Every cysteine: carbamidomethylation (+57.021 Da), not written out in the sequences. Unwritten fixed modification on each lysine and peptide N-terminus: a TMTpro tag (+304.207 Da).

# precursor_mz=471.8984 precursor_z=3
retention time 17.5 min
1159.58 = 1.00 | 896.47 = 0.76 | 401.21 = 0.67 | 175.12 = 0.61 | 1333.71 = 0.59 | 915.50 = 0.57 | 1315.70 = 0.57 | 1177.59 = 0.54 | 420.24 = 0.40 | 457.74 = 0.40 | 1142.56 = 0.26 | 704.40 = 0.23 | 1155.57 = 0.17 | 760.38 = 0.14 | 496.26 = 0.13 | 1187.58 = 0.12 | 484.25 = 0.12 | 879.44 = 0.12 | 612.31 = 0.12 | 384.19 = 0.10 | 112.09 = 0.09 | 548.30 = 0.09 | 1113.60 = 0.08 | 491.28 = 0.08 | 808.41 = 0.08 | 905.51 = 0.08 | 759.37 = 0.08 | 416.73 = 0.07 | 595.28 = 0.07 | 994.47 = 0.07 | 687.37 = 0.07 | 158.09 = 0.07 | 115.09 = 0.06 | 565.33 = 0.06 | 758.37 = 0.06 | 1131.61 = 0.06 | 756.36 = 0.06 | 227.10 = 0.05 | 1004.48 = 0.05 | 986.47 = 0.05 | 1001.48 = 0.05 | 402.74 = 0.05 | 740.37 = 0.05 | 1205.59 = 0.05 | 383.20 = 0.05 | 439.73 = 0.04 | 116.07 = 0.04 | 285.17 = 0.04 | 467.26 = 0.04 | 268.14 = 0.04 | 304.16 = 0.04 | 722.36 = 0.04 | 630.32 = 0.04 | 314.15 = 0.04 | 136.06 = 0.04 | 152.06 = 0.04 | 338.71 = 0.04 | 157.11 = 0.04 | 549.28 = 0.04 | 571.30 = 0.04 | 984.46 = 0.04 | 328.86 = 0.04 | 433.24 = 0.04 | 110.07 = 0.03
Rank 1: DAGRQT[Phospho]PER
Confidence: 99%
Modifications: phosphorylation on T6
Formula: C48[13C]7H94N17[15N]2O22P
Calculated mass: 1412.6734 Da
Precursor error: -0.0 ppm
Explained intensity: 43%
Protein: Uncharacterized protein CXorf38 homolog (Q8C5K5)
Residues: 310-318
Species: Mus musculus
Annotation:
175.12	y1
304.16	y2
401.21	y3
420.24	b1
491.28	b2
548.30	b3
704.40	b4
416.73	b5²⁺
157.11	y1-H2O
158.09	y1-NH3
383.20	y3-H2O
384.19	y3-NH3
484.25	y4-H3PO4
612.31	y5-H3PO4
896.47	y8-H3PO4
687.37	b4-NH3
915.50	b6-H3PO4
571.30	b8-H3PO4²⁺
227.10	internal-PE
285.17	internal-RQ
112.09	immonium R-NH3

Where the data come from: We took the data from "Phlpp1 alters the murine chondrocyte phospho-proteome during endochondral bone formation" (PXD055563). In terms of species, the sample is from Mus musculus. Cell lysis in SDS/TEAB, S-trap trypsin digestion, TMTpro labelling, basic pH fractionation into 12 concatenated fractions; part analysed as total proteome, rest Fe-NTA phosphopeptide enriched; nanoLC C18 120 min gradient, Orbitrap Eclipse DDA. Conditions of this sample: material: chondrocytes; extract: phosphopeptide enriched (Fe-NTA); fraction: 03. Digest: trypsin.